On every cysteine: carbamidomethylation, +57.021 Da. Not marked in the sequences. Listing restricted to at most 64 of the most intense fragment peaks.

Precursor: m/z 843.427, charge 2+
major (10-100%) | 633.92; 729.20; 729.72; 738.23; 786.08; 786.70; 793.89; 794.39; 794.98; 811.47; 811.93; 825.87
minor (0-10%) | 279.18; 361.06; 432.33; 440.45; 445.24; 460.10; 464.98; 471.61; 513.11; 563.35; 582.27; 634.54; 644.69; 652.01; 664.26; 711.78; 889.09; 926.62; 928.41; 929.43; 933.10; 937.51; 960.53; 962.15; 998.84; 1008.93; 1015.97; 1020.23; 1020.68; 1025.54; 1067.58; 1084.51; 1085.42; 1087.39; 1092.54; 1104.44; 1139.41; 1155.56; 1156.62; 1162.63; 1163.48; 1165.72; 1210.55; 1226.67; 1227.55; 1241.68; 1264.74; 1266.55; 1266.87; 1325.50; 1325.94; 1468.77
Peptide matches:
1. AAAM[+15.9949]VAAM[+15.9949]NLQHNLAK | highly likely
PTMs: oxidation on M4 and oxidation on M8
Elemental formula: C70H120N22O22S2
Monoisotopic mass: 1684.8389 Da
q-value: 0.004
Peak assignments: 361.06 is b4, 432.33 is a5, 445.24 is y4, 460.10 is b5, 513.11 is b6-18, 582.27 is y5, 937.51 is y8, 1067.58 is y9-17, 1084.51 is y9, 1085.42 is y9 isotope, 1087.39 is b11-17, 1104.44 is b11, 1155.56 is y10, 1156.62 is y10 isotope, 1226.67 is y11, 1227.55 is y11 isotope, 1241.68 is b12, 1468.77 is b14

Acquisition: Sample organism: Arabidopsis thaliana. Protease used: trypsin. Spectra were acquired on Orbitrap Fusion. Fragment tolerance: 0.5 m/z.